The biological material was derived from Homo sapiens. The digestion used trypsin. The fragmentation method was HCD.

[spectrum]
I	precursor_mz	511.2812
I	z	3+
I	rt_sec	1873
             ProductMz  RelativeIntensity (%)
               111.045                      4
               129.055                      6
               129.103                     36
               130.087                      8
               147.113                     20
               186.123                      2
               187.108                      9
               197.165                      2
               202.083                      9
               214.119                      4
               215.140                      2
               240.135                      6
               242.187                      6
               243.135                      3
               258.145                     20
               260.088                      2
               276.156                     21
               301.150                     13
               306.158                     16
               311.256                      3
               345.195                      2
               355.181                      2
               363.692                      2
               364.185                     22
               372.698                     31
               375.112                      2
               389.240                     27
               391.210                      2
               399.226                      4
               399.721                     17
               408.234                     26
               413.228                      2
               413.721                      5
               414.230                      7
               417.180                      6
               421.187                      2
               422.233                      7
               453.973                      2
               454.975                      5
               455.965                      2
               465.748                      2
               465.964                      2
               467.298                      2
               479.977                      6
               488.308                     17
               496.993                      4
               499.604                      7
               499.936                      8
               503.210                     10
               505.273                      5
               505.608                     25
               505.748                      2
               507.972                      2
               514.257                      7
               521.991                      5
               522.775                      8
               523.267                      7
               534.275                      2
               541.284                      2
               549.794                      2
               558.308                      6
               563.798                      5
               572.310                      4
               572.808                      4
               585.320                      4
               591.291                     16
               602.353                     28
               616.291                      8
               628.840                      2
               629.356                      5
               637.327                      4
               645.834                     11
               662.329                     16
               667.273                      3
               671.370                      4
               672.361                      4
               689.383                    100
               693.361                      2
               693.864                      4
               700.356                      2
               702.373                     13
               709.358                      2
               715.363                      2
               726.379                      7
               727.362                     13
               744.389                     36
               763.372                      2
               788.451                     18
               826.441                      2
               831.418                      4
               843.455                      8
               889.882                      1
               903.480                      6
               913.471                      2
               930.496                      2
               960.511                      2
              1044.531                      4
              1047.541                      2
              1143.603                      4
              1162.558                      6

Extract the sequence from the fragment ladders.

With m/z 511.2812 and charge 3+, the precursor has a neutral mass of 1530.822 Da.

y series (read from the C-terminus; start 19.018, water plus a proton):
y1 147.113: +128.095 = K
y2 276.156: +129.043 = E
y3 389.240: +113.084 = L/I
y4 488.308: +99.068 = V
y5 602.353: +114.045 = N
y6 689.383: +87.030 = S
y7 788.451: +99.068 = V
y8 903.480: +115.029 = D
y10 1047.541: +144.061 = possibly G + S
y11 1162.558: +115.017 = D
How far from the last y ion to MH+? 369.27 = an open gap

b series, N-terminal residue first, counted from a proton (1.007):
b2 242.187: +241.180 = possibly K + L/I
b? 629.356: +387.169 = an open gap
b? 744.389: +115.033 = D
b? 843.455: +99.066 = V
b? 930.496: +87.041 = S
b? 1044.531: +114.035 = N
b? 1143.603: +99.072 = V
From the final b ion to the full peptide (MH+, water subtracted): 370.22 = an open gap

Across the two ladders, b 242.187 to the complement of y 1162.558: 128.09 = K

Reading, N- to C-terminus: [gap 241.180]KD[gap 144.061]DVSNVLEK (unresolved stretches are given as masses). Mass does not tell L from I, so L stands for either.

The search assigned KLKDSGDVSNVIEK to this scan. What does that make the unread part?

KL weighs 241.179, for the gap of 241.180.
SG weighs 144.053, for the gap of 144.061.
The peptide's calculated mass is 1530.825 Da.

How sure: 0.99
Fragment ions: 689.38 [y6] | 129.10 [y1-H2O] | 744.39 [b7] | 372.70 [b7^2] | 602.35 [y5] | 389.24 [y3] | 505.61 [parent-NH3^3] | 364.19 [b7-NH3^2] | 276.16 [y2] | 147.11 [y1] | 258.15 [y2-H2O] | 788.45 [y7] | 488.31 [y4] | 702.37 [y13^2] | 727.36 [b7-NH3] | 301.15 [VSN internal] | 645.83 [y12^2] | 202.08 [SN internal] | 187.11 [VS internal] | 130.09 [y1-NH3] | 843.46 [b8] | 522.78 [b10^2] | 514.26 [b10-NH3^2] | 726.38 [b7-H2O] | 422.23 [b8^2] | 1162.56 [y11] | 242.19 [b2] | 903.48 [y8] | 629.36 [b6] | 413.72 [b8-NH3^2] | 1044.53 [b10] | 672.36 [y6-NH3] | 572.81 [b11^2 iso1] | 572.31 [b11^2] | 671.37 [y6-H2O] | 1143.60 [b11] | 214.12 [NV internal] | 693.86 [y13-NH3^2] | 585.32 [y5-NH3] | 243.14 [IE internal] | 345.20 [y6^2] | 363.69 [b7-H2O^2] | 465.75 [b9^2] | 375.11 [DSGD internal] | 260.09 [DSG internal] | 693.36 [b13^2] | 186.12 [NV-CO internal] | 930.50 [b9] | 913.47 [b9-NH3] | 1047.54 [y10] | 628.84 [b12^2] | 413.23 [b8-H2O^2] | 467.30 [b4-H2O] | 215.14 [IE-CO internal]